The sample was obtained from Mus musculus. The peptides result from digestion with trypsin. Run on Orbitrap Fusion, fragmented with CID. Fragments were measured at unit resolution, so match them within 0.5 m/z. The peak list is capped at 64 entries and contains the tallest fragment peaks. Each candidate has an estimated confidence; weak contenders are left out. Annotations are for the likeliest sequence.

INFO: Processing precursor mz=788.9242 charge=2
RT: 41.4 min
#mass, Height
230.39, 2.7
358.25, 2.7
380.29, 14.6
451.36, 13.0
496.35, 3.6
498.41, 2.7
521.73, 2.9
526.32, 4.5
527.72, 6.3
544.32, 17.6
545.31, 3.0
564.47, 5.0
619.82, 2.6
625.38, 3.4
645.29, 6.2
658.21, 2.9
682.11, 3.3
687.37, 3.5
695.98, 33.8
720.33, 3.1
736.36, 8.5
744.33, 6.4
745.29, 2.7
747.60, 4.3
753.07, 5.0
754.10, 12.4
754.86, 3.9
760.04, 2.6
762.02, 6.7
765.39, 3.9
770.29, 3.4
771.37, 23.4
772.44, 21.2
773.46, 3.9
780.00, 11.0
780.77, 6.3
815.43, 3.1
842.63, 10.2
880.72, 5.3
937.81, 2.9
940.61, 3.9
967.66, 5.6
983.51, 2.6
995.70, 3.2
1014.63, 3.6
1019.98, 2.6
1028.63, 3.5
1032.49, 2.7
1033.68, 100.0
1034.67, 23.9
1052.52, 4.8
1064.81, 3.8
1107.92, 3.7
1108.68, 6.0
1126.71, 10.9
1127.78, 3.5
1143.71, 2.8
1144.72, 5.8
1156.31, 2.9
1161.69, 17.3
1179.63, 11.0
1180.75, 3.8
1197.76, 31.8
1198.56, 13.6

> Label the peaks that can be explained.
380.29 -> y3 +PQK[Label:13C(6)15N(2)], 451.36 -> y4 +A, 564.47 -> y5 +I, 1033.68 -> y10, 1161.69 -> y11 +Q, 695.98 -> y13²⁺ +TQ, 544.32 -> b5, 1126.71 -> b11, 1197.76 -> b12 +A, 1143.71 -> y11-H2O, 1144.72 -> y11-NH3, 526.32 -> b5-H2O, 1108.68 -> b11-H2O, 1179.63 -> b12-H2O, 780.00 -> prec-H2O²⁺, 545.31 -> b5 M+1, 1034.67 -> y10 M+1, 1127.78 -> b11 M+1, 1198.56 -> b12 M+1

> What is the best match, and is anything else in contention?
SVTQQPGSEVIAPQK[Label:13C(6)15N(2)]
ID confidence: 99%

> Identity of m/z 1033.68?
The peak at m/z 1033.68 is assigned to y10, which represents the last 10 residues (PGSEVIAPQK), charge 1+.

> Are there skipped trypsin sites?
Count: 0.

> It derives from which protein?
Valine--tRNA ligase (Vars1, Q9Z1Q9), residues 215 to 229.